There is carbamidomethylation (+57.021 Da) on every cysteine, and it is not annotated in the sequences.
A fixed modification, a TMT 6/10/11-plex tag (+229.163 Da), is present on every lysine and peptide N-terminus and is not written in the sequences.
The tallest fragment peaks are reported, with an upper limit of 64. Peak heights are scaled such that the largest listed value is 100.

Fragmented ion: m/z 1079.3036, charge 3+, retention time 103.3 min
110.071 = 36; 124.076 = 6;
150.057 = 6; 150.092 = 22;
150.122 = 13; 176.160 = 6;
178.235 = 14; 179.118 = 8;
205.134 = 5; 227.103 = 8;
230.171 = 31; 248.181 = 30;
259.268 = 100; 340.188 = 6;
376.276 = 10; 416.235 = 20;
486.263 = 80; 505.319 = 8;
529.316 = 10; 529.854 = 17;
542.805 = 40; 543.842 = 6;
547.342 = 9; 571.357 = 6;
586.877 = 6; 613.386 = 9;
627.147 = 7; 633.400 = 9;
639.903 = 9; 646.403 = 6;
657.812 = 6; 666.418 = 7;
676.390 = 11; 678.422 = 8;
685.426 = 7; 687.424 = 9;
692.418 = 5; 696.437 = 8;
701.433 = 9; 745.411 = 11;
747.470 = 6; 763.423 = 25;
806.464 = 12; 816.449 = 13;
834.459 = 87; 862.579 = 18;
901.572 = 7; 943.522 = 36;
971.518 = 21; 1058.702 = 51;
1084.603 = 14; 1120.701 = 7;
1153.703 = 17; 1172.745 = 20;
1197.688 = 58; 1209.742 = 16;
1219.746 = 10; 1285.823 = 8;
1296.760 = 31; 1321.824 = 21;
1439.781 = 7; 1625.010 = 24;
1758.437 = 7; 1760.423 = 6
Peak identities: 834.459 is b6, 486.263 is b7++, 1197.688 is b9, 1058.702 is y5, 542.805 is b8++, 943.522 is a7, 110.071 is immonium H, 230.171 is intact tag, 1296.760 is b10, 763.423 is b5, 1625.010 is y10, 971.518 is b7, 416.235 is b2, 1172.745 is y6, 862.579 is y3, 529.854 is y5++, 1084.603 is b8, 816.449 is b6-H2O, 806.464 is a6, 745.411 is b5-H2O, 676.390 is b4, 529.316 is b3, 376.276 is y1, 505.319 is y2, 1285.823 is y7, 227.103 is int. PE, 340.188 is int. PEL, 586.877 is y6++
Plausible peptides:
#1 ADIFSAHLLVLSDPELLNPVKEK	almost certain, 99%
Formula: C141[13C]12H250N31[15N]3O41; Monoisotopic mass: 3234.8836 Da; Explained intensity: 62%; Organism: Bacillus subtilis; Measured neutral mass: 3234.889 Da; Stretches of unproven order: A1-D2, L11-D13, P14-L16, P19-V20

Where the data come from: Organism(s): Bacillus subtilis PY79. Experimental condition: strain: PY79; material: mature spores; extract: high pH reversed-phase peptide fraction; fraction: 7. The protease used was trypsin. The instrument in this experiment was Orbitrap Fusion.